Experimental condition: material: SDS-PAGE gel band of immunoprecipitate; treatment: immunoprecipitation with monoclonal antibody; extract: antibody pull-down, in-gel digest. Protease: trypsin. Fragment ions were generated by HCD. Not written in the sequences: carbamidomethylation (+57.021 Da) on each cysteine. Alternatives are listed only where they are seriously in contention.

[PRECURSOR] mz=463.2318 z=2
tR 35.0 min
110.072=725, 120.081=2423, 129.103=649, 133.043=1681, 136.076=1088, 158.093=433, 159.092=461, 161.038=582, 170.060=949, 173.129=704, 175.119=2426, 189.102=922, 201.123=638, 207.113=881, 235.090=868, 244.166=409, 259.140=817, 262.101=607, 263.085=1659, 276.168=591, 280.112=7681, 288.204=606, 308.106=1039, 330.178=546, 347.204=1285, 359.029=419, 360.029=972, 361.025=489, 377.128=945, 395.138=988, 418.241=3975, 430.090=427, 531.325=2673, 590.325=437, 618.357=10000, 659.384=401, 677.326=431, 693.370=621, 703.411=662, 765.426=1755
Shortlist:
1. CFSLAATR (confidence 99%)
Molecular formula: C39H64N12O12S | Calculated monoisotopic mass: 924.4487 Da | Error: +0.3 ppm | Intensity explained: 73% | Bond coverage: 7 of 7 | From protein: Tropomodulin-3 (TMOD3, Q9NYL9) | Precursor neutral mass: 924.449 Da
Peak labels:
* 120.081 = immonium F
* 133.043 = a(1)
* 158.093 = y(1)-NH3
* 173.129 = int SL-CO
* 175.119 = y(1)
* 201.123 = int SL
* 259.140 = y(2)-NH3
* 276.168 = y(2)
* 280.112 = a(2)
* 308.106 = b(2)
* 330.178 = y(3)-NH3
* 347.204 = y(3)
* 377.128 = b(3)-H2O
* 395.138 = b(3)
* 418.241 = y(4)
* 531.325 = y(5)
* 618.357 = y(6)
* 765.426 = y(7)